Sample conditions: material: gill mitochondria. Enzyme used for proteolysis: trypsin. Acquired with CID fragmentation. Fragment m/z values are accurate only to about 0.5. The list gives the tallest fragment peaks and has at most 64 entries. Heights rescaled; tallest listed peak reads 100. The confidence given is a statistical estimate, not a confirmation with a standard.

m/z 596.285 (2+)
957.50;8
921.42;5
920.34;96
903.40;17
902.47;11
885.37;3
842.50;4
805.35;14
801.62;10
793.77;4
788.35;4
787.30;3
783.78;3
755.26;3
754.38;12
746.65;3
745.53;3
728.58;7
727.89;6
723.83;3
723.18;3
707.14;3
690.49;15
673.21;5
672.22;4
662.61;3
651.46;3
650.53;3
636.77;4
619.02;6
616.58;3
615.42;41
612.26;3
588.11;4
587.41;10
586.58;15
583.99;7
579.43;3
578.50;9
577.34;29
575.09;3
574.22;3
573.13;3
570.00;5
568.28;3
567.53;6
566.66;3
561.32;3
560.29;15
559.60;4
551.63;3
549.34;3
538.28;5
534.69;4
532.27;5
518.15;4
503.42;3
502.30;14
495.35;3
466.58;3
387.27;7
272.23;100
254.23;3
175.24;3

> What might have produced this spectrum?
FSDNILDDPR
How sure: 0.99
Alternative assignments: nothing close

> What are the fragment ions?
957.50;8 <y8+>
921.42;5 <b8+ M+1>
920.34;96 <b8+>
903.40;17 <b8-NH3+>
902.47;11 <b8-H2O+>
885.37;3 <n/a>
842.50;4 <y7+>
805.35;14 <b7+>
801.62;10 <n/a>
793.77;4 <n/a>
788.35;4 <b7-NH3+>
787.30;3 <n/a>
783.78;3 <n/a>
755.26;3 <n/a>
754.38;12 <n/a>
746.65;3 <n/a>
745.53;3 <n/a>
728.58;7 <n/a>
727.89;6 <n/a>
723.83;3 <n/a>
723.18;3 <n/a>
707.14;3 <n/a>
690.49;15 <b6+>
673.21;5 <n/a>
672.22;4 <n/a>
662.61;3 <n/a>
651.46;3 <n/a>
650.53;3 <n/a>
636.77;4 <n/a>
619.02;6 <n/a>
616.58;3 <y5+ M+1>
615.42;41 <y5+>
612.26;3 <n/a>
588.11;4 <n/a>
587.41;10 <n/a>
586.58;15 <n/a>
583.99;7 <n/a>
579.43;3 <n/a>
578.50;9 <b5+ M+1>
577.34;29 <b5+>
575.09;3 <n/a>
574.22;3 <n/a>
573.13;3 <n/a>
570.00;5 <n/a>
568.28;3 <n/a>
567.53;6 <n/a>
566.66;3 <n/a>
561.32;3 <b5-NH3+ M+1>
560.29;15 <b5-NH3+>
559.60;4 <n/a>
551.63;3 <n/a>
549.34;3 <a5+>
538.28;5 <n/a>
534.69;4 <n/a>
532.27;5 <n/a>
518.15;4 <n/a>
503.42;3 <y4+ M+1>
502.30;14 <y4+>
495.35;3 <n/a>
466.58;3 <n/a>
387.27;7 <y3+>
272.23;100 <y2+>
254.23;3 <y2-H2O+>
175.24;3 <y1+>